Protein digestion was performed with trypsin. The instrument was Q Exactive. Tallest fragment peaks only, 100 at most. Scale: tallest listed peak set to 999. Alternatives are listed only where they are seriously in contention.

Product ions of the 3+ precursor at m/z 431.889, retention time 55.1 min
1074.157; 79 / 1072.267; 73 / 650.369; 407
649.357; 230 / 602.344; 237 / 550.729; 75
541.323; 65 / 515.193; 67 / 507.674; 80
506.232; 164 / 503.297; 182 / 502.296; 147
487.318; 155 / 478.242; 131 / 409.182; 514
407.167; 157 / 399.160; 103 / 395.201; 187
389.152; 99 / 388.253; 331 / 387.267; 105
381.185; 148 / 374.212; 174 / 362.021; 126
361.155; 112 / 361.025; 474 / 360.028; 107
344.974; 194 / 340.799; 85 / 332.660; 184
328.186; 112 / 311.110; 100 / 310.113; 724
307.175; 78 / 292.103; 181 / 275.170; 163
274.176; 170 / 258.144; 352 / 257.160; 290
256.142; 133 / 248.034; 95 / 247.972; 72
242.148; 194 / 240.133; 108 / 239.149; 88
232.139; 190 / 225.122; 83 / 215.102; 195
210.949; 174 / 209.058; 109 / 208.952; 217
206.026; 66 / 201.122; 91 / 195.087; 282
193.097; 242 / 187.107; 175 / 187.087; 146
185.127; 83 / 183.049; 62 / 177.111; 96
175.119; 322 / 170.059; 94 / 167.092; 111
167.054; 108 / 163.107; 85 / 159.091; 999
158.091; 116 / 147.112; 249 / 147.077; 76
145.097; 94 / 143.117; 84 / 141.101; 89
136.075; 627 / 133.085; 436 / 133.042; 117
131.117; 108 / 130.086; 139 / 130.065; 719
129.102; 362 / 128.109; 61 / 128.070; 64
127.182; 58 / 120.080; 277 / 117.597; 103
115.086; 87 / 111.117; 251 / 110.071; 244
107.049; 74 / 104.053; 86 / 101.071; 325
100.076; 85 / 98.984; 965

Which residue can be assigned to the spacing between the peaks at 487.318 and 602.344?
With a residue mass of 115.027, aspartate (D) matches the gap of 115.026.

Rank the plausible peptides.
GHDVPWDVLQK
Estimated confidence: 0.99
Lower-ranked matches: n/a

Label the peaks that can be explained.
101.071 = imm(Q) | 110.071 = imm(H) | 129.102 = y1-H2O+ | 130.086 = y1-NH3+ | 147.112 = y1+ | 159.091 = imm(W) | 167.092 = a2+ | 195.087 = b2+ | 257.160 = y2-H2O+ | 258.144 = y2-NH3+ | 275.170 = y2+ | 292.103 = b3-H2O+ | 310.113 = b3+ | 328.186 = DVL internal | 381.185 = a4+ | 388.253 = y3+ | 409.182 = b4+ | 487.318 = y4+ | 506.232 = b5+ | 602.344 = y5+

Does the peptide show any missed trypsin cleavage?
Missed cleavages: none.

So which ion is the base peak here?
What appears at m/z 159.091 is imm(W), namely the immonium ion of tryptophan.

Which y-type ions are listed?
y1, y2, y3, y4 and y5.